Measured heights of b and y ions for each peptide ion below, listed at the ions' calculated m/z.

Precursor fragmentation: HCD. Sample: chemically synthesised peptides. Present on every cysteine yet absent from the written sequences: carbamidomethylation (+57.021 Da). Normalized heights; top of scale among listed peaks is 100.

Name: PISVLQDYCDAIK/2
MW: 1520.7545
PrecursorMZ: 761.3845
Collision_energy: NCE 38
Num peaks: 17
147.113 37 y1
211.144 82 b2
260.197 17 y2
298.176 100 b3
331.234 22 y3
397.245 22 b4
446.261 23 y4
510.329 5 b5
606.292 30 y5
638.387 2 b6
753.414 7 b7
769.355 39 y6
884.382 29 y7
1012.440 17 y8
1125.525 30 y9
1224.593 6 y10
1311.625 23 y11

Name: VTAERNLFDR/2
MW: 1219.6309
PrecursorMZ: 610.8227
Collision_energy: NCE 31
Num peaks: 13
175.119 100 y1
201.123 12 b2
290.146 4 y2
410.725 33 y6(2+)
437.214 8 y3
510.765 4 y8(2+)
550.298 4 y4
557.304 8 b5
561.289 8 y9(2+)
664.341 17 y5
784.431 8 b7
931.500 12 b8
1046.526 83 b9

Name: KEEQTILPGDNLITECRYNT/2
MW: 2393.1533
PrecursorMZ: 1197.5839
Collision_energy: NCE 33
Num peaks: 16
258.145 31 b2
387.187 29 b3
515.246 34 b4
553.273 12 y4
616.294 35 b5
713.304 59 y5
729.378 100 b6
776.857 6 y13(2+)
842.462 96 b7
943.394 52 y7
1056.478 23 y8
1111.563 8 b10
1169.562 8 y9
1283.605 47 y10
1455.653 9 y12
1552.706 76 y13

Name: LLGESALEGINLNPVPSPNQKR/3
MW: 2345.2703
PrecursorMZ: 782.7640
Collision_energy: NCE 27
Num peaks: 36
175.119 3 y1
227.175 26 b2
284.197 6 b3
321.688 2 y5(2+)
413.239 7 b4
413.730 15 y7(2+)
500.271 2 b5
511.791 6 y9(2+)
568.812 4 y10(2+)
571.309 7 b6
625.354 1 y11(2+)
642.368 4 y5
682.376 5 y12(2+)
684.393 5 b7
729.400 3 y6
738.918 3 y13(2+)
767.428 20 y14(2+)
813.435 5 b8
826.453 82 y7
831.950 19 y15(2+)
870.457 4 b9
888.492 22 y16(2+)
924.010 15 y17(2+)
925.521 4 y8
967.526 32 y18(2+)
983.541 5 b10
1022.574 23 y9
1032.048 6 y19(2+)
1060.558 100 y20(2+)
1097.584 6 b11
1117.100 8 y21(2+)
1136.617 5 y10
1210.668 2 b12
1249.701 1 y11
1324.711 8 b13
1363.744 2 y12

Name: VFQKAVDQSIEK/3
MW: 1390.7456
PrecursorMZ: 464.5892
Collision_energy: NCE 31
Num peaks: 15
147.113 100 y1
247.144 24 b2
276.155 19 y2
375.203 3 b3
389.239 12 y3
476.271 30 y4
509.282 45 y9(2+)
573.312 18 y10(2+)
574.335 21 b5
604.330 27 y5
646.846 66 y11(2+)
719.357 39 y6
818.425 24 y7
889.463 49 y8
1017.557 34 y9

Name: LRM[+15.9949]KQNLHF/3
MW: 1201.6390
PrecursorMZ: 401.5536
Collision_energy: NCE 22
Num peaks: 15
166.086 35 y1
270.192 2 b2
273.165 5 b4(2+)
303.145 8 y2
329.669 3 y5(2+)
337.194 19 b5(2+)
394.216 1 b6(2+)
416.229 4 y3
417.228 2 b3
450.758 8 b7(2+)
467.234 1 y7(2+)
519.287 100 b8(2+)
530.272 11 y4
545.323 8 b4
658.331 4 y5

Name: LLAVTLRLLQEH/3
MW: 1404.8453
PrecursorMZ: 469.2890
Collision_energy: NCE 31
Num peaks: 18
156.077 55 y1
227.175 21 b2
285.119 10 y2
298.213 4 b3
413.178 5 y3
454.769 2 y7(2+)
505.293 13 y8(2+)
526.262 2 y4
554.827 21 y9(2+)
590.346 100 y10(2+)
639.346 3 y5
646.888 28 y11(2+)
767.514 6 b7
795.447 2 y6
880.598 3 b8
908.531 3 y7
1009.579 8 y8
1108.647 1 y9